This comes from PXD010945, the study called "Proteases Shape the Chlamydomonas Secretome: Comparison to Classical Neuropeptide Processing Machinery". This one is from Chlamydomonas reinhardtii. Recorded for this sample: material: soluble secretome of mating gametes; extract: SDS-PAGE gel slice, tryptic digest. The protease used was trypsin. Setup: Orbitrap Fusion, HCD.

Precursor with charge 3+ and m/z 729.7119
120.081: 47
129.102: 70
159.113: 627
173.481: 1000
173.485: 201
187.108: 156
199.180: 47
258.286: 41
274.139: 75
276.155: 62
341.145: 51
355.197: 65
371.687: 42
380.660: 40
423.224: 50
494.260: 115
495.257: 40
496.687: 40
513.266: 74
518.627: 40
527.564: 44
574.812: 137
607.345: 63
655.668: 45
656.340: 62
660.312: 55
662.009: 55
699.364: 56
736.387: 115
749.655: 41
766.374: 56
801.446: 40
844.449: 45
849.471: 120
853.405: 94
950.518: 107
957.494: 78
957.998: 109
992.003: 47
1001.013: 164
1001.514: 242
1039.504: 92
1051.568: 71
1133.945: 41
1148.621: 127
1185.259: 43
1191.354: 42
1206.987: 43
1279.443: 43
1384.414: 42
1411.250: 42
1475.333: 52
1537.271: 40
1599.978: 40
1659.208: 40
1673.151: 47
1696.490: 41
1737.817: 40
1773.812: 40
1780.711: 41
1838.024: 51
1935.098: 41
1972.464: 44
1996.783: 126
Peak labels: 276.155 (y2 +EK) | 423.224 (y3 +F) | 494.260 (y4 +A) | 607.345 (y5 +I) | 736.387 (y6 +E) | 849.471 (y7 +I) | 950.518 (y8 +T) | 1051.568 (y9 +T) | 1148.621 (y10 +P) | 574.812 (y10++) | 844.449 (y15++) | 957.494 (y17++ +PE) | 1001.013 (y18++ +S) | 187.108 (b2 +SV) | 274.139 (b3 +S) | 699.364 (b7) | 1039.504 (b10 +PDQ) | 129.102 (y1-H2O) | 992.003 (y18-H2O++) | 159.113 (a2) | 341.145 (int. PDQ) | 355.197 (int. PEK) | 120.081 (imm. F) | 957.998 (y17++ M+1) | 1001.514 (y18++ M+1)
Rank 1: SVSPEKAPDQPTTIEIAFEK
Est. probability: 99%
Could also be: -
Calculated mass: 2186.1107 Da | Matched intensity: 49% | Cleavages seen: 13 of 19 | From protein: argininosuccinate synthase (CHLRE_09g416050v5, A8J506) | Location: 245-264 | Order not fixed by the main ion series: S1-V2, P4-E5, K6-A7, P8-Q10, E19-K20